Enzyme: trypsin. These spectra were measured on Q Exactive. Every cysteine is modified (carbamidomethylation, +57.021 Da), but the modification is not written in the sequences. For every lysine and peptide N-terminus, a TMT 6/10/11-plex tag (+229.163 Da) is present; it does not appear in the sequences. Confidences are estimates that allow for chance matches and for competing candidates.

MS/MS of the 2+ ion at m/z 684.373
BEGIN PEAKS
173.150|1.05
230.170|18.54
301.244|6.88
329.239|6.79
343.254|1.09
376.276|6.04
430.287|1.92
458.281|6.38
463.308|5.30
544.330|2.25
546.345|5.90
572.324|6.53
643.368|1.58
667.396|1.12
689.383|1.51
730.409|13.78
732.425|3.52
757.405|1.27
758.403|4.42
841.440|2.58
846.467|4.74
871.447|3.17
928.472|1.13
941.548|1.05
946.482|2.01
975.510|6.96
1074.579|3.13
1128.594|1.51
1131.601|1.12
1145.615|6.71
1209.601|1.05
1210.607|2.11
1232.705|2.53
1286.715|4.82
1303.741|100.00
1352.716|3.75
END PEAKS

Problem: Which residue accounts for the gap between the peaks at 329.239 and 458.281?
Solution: Delta = 129.042; match: glutamate (E) (residue mass 129.043).

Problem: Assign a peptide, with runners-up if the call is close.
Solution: VENWM[+15.9949]SK
Confidence: confident

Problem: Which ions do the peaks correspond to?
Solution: y1 376.28, y2 463.31, b1 329.24, b2 458.28, b3 572.32, b4 758.40, y3-CH4SO 546.35, y4-CH4SO 732.43, y5-CH4SO 846.47, y6-CH4SO 975.51, b5-CH4SO 841.44, b6-CH4SO 928.47, a1 301.24, a2 430.29, a3 544.33, a4 730.41, intact tag 230.17